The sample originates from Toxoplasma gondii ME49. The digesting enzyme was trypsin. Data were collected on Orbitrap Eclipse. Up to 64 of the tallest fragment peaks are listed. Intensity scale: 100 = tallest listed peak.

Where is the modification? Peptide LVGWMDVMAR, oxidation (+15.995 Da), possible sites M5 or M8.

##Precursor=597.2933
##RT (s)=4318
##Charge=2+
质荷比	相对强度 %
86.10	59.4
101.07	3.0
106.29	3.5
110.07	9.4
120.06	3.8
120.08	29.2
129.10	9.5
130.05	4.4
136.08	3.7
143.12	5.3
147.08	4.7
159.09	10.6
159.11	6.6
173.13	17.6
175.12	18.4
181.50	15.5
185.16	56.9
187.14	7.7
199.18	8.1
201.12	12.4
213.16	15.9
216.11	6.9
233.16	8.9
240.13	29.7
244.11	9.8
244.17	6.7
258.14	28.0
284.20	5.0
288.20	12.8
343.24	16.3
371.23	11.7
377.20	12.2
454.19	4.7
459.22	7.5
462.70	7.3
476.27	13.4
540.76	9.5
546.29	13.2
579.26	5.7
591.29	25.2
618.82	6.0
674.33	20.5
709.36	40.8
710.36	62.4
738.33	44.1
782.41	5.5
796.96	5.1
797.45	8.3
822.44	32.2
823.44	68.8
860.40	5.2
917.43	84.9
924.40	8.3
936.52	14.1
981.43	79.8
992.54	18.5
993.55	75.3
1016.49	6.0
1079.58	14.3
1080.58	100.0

The modification is placed on M5, which gives LVGWM(+15.99)DVMAR. The observation of y3 at 377.20, y4 at 476.27 and y5 at 591.29 is consistent with M5 and inconsistent with M8.

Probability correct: 0.99
Identified fragments: imm. L/I 86.10, imm. W 159.09, y1 175.12, a2 185.16, b2 213.16, y3 377.20, y7-NH3^2 454.19, y7^2 462.70, y4 476.27, y9^2 540.76, y5 591.29, y6-CH4SO 674.33, y6 738.33, y7-CH4SO 860.40, y8-CH4SO 917.43, y7 924.40, y8 981.43
Further peaks fit a co-eluting peptide: ISGLIYEEIR, 2+, precursor 596.83. Ions: b2 201.12, b3 258.14, y2 288.20, b4 371.23, y4 546.29, y5 709.36, y6 822.44, y8 992.54, y9 1079.58